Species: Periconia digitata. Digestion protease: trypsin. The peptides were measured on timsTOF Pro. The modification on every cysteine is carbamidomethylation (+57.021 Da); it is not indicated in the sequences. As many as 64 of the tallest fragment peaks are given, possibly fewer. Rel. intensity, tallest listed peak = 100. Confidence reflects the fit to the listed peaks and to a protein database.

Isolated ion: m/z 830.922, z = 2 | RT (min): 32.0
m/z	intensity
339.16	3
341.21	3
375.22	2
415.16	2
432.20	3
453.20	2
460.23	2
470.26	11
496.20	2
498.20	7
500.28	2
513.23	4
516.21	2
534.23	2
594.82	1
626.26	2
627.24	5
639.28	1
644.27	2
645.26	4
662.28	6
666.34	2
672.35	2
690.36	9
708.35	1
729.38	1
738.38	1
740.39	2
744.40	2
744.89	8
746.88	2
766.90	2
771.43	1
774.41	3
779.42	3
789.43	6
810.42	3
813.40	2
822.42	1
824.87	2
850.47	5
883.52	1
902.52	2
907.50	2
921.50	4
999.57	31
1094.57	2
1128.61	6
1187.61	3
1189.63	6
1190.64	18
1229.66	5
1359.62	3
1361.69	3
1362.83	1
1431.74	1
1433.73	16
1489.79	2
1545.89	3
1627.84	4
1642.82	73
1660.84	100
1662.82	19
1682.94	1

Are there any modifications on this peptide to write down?
No modifications to list.

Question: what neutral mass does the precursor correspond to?
A neutral mass of 1659.829 Da follows from (m/z − 1.00728) × 2.

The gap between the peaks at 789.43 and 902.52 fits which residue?
The match is leucine or isoleucine (L/I): gap 113.09, residue mass 113.08.

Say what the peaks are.
y3 375.22, b4-17 415.16, y9(2+) 500.28, b5-17 516.21, b6-18 644.27, b6 662.28, y6-18 672.35, y6 690.36, y14(2+) 766.90, y7-18 771.43, y7 789.43, p-17(2+) 822.42, y8 902.52, y9 999.57, y10 1128.61, y11 1229.66, y13 1431.74, p 1660.84

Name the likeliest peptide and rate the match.
QTAMTEPLVDTVDLK
Conf.: 99%
Not ruled out: nothing close